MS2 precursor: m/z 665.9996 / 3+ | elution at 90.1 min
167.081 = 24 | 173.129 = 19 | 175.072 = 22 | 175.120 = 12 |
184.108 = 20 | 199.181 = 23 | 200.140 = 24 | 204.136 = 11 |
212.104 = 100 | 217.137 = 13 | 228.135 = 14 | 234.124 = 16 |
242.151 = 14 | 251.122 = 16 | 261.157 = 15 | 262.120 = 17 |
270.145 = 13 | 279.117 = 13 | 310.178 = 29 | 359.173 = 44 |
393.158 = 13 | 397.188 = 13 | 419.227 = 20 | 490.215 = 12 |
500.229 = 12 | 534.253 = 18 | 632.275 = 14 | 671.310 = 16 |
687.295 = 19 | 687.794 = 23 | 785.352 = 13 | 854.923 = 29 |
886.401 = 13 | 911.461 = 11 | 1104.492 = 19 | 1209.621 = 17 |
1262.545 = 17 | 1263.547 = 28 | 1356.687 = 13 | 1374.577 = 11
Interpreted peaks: [(175.072, "b2"), (270.145, "b3-H2O"), (310.178, "y2"), (854.923, "y14++"), (911.461, "y15++"), (1209.621, "y9"), (1356.687, "y10")]
Candidate sequences:
#1 SSLGTGHFWEDIDKIYK - strong, 90%
Mods: none
Elemental formula: C92H134N22O28
Mass error: +1.6 ppm
Intensity explained: 17%
Protein's organism: Bombyx mori
Precursor neutral mass: 1994.977 Da
Order taken from the database: G4-H7, W9-I15, Y16-K17

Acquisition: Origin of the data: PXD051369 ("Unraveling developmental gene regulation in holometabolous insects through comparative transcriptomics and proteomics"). The sample under study is from Bombyx mori. Protein digestion was performed with trypsin. Fragmentation by HCD; spectra measured on Orbitrap Exploris 480.